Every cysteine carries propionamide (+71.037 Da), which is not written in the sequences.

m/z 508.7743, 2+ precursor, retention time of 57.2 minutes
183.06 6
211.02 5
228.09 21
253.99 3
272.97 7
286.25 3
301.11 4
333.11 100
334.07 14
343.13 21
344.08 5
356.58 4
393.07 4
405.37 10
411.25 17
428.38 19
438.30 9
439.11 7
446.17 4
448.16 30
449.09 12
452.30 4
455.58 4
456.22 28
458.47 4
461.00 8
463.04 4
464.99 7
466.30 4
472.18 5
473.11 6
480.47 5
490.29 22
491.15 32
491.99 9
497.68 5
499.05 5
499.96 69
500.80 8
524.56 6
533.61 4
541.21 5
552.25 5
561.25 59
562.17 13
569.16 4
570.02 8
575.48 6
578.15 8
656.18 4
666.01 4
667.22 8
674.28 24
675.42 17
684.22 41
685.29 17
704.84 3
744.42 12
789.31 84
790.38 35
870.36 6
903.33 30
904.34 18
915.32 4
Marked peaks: 333.11 (y2+ +WK); 448.16 (y3+ +D); 561.25 (y4+ +L); 674.28 (y5+ +I); 789.31 (y6+ +D); 903.33 (y7+ +N); 452.30 (y7++); 228.09 (b2+ +IN); 343.13 (b3+ +D); 456.22 (b4+ +I); 569.16 (b5+ +L); 684.22 (b6+ +D); 870.36 (b7+ +W); 211.02 (b2-NH3+); 552.25 (b5-NH3+); 667.22 (b6-NH3+); 499.96 (precursor-H2O++); 449.09 (y3+ isotope); 562.17 (y4+ isotope); 685.29 (b6+ isotope); 790.38 (y6+ isotope); 904.34 (y7+ isotope)
Putative peptide: INDILDWK
Assignment confidence: confident, 99%
Other candidates: none close
Mods: none
Elemental formula: C47H73N11O14
Mass error: +0.2 ppm
Share of listed intensity explained: 66%
Protein: Acetyl-CoA carboxylase 1 (Acaca, Q5SWU9)
Neutral mass: 1015.534 Da
Residues the ladder does not order: none

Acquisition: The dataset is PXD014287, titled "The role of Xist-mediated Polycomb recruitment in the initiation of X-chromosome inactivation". Sample source (organism): Mus musculus. The sample: strain: male embryonic stem cells, Xist-TetOP; material: differentiating embryonic stem cells; treatment: doxycycline (Xist induction); dose: 1.5 µg/ml; time: day 3 of differentiation; medium: LIF withdrawal differentiation medium (DMEM, 10% FBS); extract: Xist ChIRP pull-down, SDS-PAGE separated. The proteins were cleaved with trypsin. Instrument for these spectra: LTQ Orbitrap Velos. Low-resolution MS/MS; allow 0.5 m/z on fragment masses.